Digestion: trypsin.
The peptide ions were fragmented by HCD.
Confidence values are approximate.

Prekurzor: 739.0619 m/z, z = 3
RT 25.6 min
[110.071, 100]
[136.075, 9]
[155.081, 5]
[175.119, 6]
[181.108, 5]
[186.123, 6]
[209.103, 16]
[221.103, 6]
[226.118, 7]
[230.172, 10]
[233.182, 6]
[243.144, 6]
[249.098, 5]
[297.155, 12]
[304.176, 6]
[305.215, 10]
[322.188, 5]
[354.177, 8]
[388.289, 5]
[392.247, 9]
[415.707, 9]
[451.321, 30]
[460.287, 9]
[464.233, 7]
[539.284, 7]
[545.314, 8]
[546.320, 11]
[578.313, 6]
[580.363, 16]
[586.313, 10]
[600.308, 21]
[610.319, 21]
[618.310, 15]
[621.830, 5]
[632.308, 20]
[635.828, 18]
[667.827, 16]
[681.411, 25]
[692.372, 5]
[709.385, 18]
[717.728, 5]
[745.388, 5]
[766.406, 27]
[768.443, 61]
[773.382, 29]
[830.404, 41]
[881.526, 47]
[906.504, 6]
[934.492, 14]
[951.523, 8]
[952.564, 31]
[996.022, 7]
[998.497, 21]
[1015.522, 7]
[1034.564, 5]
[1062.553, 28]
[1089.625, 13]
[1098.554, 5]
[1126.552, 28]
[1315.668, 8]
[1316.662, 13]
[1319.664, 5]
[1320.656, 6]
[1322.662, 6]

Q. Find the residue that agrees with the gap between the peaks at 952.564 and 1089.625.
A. A gap of 137.061 fits histidine (H), residue mass 137.059.

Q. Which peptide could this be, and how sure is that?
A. [TMTpro]-SM[Oxidation]AYGPAQHAISTEK[TMTpro] 99%

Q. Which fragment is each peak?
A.
110.071: imm(H)
768.443: y(4)
881.526: y(5)
830.404: b(5)
952.564: y(6)
451.321: y(1)
773.382: b(4)
1126.552: b(8)
1062.553: b(8)-CH4SO
766.406: b(5)-CH4SO
681.411: y(3)
610.319: b(3)
998.497: b(7)
632.308: b(9)²⁺
709.385: b(4)-CH4SO
580.363: y(2)
667.827: b(10)²⁺
209.103: HA internal
934.492: b(7)-CH4SO
1089.625: y(7)
297.155: PAQ internal
546.320: b(3)-CH4SO
305.215: tag ion
392.247: b(1)
136.075: imm(Y)
354.177: GPAQ internal
545.314: y(7)²⁺
226.118: GPA internal
539.284: b(2)
181.108: HA-CO internal
717.728: p-CH4SO³⁺
745.388: a(4)
322.188: HAI internal
155.081: GP internal
1098.554: a(8)

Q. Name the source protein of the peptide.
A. 14 kDa phosphohistidine phosphatase (PHPT1, Q9NRX4), residues 94 to 108.

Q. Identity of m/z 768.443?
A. That peak, m/z 768.443, is y(4): the last 4 residues (STEK), charge 1+.

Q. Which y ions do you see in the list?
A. y1, y2, y3, y4, y5, y6 and y7.

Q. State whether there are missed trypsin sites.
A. No missed sites.